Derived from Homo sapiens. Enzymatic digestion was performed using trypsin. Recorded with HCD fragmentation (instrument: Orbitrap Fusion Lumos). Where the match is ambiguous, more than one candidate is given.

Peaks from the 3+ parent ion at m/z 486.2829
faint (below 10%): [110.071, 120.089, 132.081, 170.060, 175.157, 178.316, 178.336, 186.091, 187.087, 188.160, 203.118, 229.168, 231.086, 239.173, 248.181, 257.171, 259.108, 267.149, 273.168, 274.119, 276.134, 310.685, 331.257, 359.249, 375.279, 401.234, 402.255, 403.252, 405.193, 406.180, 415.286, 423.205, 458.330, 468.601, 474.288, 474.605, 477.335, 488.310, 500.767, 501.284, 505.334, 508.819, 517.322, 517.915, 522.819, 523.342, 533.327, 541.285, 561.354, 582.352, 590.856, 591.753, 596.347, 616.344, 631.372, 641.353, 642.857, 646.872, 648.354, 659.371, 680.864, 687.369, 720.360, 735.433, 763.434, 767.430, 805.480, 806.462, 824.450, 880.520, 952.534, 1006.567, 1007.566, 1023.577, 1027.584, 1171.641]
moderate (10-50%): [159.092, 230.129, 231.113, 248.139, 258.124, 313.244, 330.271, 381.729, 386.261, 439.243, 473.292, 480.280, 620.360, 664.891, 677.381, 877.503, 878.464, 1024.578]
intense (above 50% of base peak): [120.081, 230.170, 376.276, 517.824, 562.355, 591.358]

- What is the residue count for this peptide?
  The peptide is 7 residues long.

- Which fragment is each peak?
  230.170 is whole tag; 376.276 is y1; 120.081 is immonium F; 591.358 is y5^2; 562.355 is y2; 517.824 is y4^2; 677.381 is y3; 439.243 is b5-H2O^2; 159.092 is immonium W; 878.464 is b5-NH3; 620.360 is int(FK[TMT6plex]D); 480.280 is p-H2O^3; 248.139 is a2; 258.124 is b2-H2O; 473.292 is int(K[TMT6plex]D); 664.891 is y6^2; 381.729 is b4-H2O^2; 505.334 is int(FK[TMT6plex]); 273.168 is y2-NH3^2; 763.434 is b4-NH3; 659.371 is y3-H2O; 508.819 is y4-H2O^2; 405.193 is b3-H2O; 276.134 is b2; 767.430 is int(FFK[TMT6plex]D); 582.352 is y5-H2O^2; 359.249 is y1-NH3; 259.108 is b2-NH3; 423.205 is b3; 541.285 is b6^2; 406.180 is b3-NH3

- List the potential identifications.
  * QFFK[TMT6plex]DWK[TMT6plex] | 0.99

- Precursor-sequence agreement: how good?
  m/z (calc) = 486.2833; error = -0.8 ppm.

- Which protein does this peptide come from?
  Macrophage-capping protein (CAPG, P40121), residues 342 to 348.

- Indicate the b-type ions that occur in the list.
  b2, b3 and b6.